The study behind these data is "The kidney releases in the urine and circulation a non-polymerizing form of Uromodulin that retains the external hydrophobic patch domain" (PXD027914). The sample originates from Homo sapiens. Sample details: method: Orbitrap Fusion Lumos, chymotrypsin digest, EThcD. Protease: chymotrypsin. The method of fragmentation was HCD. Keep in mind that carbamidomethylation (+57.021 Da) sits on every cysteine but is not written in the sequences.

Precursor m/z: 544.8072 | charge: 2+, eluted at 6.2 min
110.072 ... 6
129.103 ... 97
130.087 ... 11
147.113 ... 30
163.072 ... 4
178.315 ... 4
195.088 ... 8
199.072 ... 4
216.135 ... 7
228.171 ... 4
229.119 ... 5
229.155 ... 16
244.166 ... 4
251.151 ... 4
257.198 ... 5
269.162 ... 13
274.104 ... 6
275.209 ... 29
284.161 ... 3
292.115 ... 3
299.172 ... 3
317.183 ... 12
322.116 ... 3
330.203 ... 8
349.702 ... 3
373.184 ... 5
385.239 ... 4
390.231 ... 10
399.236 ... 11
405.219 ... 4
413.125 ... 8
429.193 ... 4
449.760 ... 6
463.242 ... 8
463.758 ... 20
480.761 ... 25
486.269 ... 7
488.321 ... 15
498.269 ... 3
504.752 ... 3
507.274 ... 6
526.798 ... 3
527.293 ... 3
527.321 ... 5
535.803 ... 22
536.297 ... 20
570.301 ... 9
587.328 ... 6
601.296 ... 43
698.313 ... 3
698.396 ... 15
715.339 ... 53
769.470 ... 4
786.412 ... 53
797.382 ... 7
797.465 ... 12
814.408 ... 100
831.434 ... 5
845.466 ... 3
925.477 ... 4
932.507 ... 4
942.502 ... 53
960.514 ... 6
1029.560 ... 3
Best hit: RSEIDNVKK
Posterior probability: 99%
PTMs: none; Chemical formula: C45H81N15O16; Calculated monoisotopic mass: 1087.5986 Da; Precursor error: +1.2 ppm; Share of listed intensity explained: 67%; Bonds covered: 7 of 8; Source protein: Keratin, type II cytoskeletal 1 (KRT1, P04264); Position in protein: 409-417; Organism: Homo sapiens; Measured neutral mass: 1087.600 Da; Peptide ends: one end was not made by the enzyme; Residues the ladder does not order: S2-E3
Marked peaks:
ion	m/z
y1-H2O	129.10
y1-NH3	130.09
y1	147.11
int. VK	228.17
int. ID	229.12
y2-H2O	257.20
y2	275.21
b3	373.18
b8-NH3²⁺	463.24
b4	486.27
y4	488.32
p-H2O²⁺	535.80
p-NH3²⁺	536.30
b5	601.30
b6-NH3	698.31
b6	715.34
a7	786.41
b7-NH3	797.38
b7	814.41
b8-NH3	925.48
y8	932.51
b8	942.50